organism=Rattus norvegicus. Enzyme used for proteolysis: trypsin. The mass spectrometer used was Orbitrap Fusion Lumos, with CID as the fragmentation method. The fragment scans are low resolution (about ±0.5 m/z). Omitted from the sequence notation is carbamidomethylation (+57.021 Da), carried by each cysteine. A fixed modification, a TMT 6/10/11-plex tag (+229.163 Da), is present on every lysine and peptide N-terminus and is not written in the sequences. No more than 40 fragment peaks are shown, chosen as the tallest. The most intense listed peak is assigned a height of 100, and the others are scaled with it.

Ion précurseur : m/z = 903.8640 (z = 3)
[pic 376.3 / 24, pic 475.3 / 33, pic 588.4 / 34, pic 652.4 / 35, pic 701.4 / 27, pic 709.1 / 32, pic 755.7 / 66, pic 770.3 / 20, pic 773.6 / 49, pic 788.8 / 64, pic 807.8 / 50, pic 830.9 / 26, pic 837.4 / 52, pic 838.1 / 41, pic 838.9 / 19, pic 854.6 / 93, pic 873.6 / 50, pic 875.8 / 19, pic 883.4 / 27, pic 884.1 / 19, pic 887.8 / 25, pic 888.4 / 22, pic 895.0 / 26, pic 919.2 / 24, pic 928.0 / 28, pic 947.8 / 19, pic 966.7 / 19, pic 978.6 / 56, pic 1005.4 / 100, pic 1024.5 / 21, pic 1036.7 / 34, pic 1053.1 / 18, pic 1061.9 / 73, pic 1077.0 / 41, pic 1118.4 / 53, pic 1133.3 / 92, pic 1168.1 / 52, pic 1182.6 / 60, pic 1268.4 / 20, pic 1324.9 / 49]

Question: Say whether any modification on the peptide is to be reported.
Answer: No, none.

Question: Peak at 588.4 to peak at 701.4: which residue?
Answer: The observed gap, 113.0, agrees with the residue mass of leucine or isoleucine (L/I), 113.1.

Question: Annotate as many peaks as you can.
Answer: {"376.3": "y1 +K", "475.3": "y2 +V", "588.4": "y3 +L", "701.4": "y4 +I", "873.6": "y6 +GD", "1036.7": "y7 +Y", "875.8": "y13²⁺", "652.4": "b7²⁺", "709.1": "b8²⁺ +I", "773.6": "b9²⁺ +E", "837.4": "b10²⁺ +Q", "919.2": "b11²⁺ +Y", "947.8": "b12²⁺ +G", "1061.9": "b14²⁺ +DI", "1118.4": "b15²⁺ +L", "1168.1": "b16²⁺ +V", "1005.4": "b13²⁺ or y15²⁺"}

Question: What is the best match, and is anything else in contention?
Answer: LKEMFPVIEQYGDILVK (confidence 0.99)

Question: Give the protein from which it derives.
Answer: Cytochrome P450 3A (Cyp3a23-3a1, Q06884), residues 142 to 158.

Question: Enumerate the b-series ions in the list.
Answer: b7, b8, b9, b10, b11, b12, b14, b15 and b16.

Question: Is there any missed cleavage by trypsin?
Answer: Total missed: 1 (after K2).